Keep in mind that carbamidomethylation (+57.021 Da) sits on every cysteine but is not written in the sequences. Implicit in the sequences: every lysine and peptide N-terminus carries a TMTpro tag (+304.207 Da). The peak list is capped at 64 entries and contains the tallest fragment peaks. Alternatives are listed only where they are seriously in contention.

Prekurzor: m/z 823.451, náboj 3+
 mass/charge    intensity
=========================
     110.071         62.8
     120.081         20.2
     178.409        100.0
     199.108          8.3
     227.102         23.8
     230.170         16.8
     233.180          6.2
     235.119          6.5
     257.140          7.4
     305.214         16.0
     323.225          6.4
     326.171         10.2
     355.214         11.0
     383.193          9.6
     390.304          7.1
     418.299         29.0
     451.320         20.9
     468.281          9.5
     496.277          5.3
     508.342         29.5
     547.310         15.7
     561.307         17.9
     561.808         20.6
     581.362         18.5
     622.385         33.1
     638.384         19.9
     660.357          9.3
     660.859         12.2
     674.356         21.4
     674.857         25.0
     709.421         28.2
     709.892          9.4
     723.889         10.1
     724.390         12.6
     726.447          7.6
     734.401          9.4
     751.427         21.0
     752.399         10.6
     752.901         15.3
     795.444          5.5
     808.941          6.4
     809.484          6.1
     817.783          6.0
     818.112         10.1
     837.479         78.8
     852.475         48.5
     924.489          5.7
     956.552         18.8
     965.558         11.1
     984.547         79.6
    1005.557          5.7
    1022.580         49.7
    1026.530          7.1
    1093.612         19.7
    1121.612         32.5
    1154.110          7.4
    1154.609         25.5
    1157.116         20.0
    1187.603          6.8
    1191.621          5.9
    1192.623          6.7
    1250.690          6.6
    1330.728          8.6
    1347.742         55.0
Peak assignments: 451.320 y1; 508.342 y2; 622.385 y3; 751.427 y4; 852.475 y5; 965.558 y6; 1022.580 y7; 1250.690 y9; 1347.742 y10; 418.299 b1; 581.362 b2; 638.384 b3; 709.421 b4; 837.479 b5; 984.547 b6; 1121.612 b7; 561.307 b7++; 674.356 b9++; 723.889 b10++; 752.399 b11++; 808.941 b12++; 734.401 y4-NH3; 1005.557 y7-NH3; 1330.728 y10-NH3; 390.304 a1; 809.484 a5; 956.552 a6; 1093.612 a7; 817.783 p-NH3+++; 199.108 internal PE-CO; 227.102 internal PE; 235.119 internal HP; 326.171 internal PEV; 383.193 internal PEVG; 496.277 internal PEVGL; 110.071 imm(H); 120.081 imm(F); 305.214 intact tag; 561.808 b7++ isotope; 674.857 b9++ isotope; 724.390 b10++ isotope; 752.901 b11++ isotope; 818.112 p-NH3+++ isotope
Peptide candidates: {"LYGAQFHPEVGLTENGK": "almost certain, 99%"}
Calculated mass: 2467.3357 Da | Bonds covered: 16 of 16 | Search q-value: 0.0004 | Protein match: GMP synthase [glutamine-hydrolyzing] (GMPS, P49915) | Position in protein: 184-200 | Taxon: Homo sapiens | Neutral mass: 2467.331 Da | Residues the ladder does not order: none

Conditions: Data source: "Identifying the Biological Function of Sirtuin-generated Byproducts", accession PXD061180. Species sampled: Homo sapiens. Sample details: strain: HCT116; material: cell lysate; extract: soluble fraction after 48-58 °C heat gradient; multiplexed treatments: water control, O-acetyl-ADP-ribose, ADP-ribose, nicotinamide, NAD, AMP (1 mM each). The digesting enzyme was trypsin. Note that the data were acquired on Orbitrap Fusion Lumos with HCD fragmentation.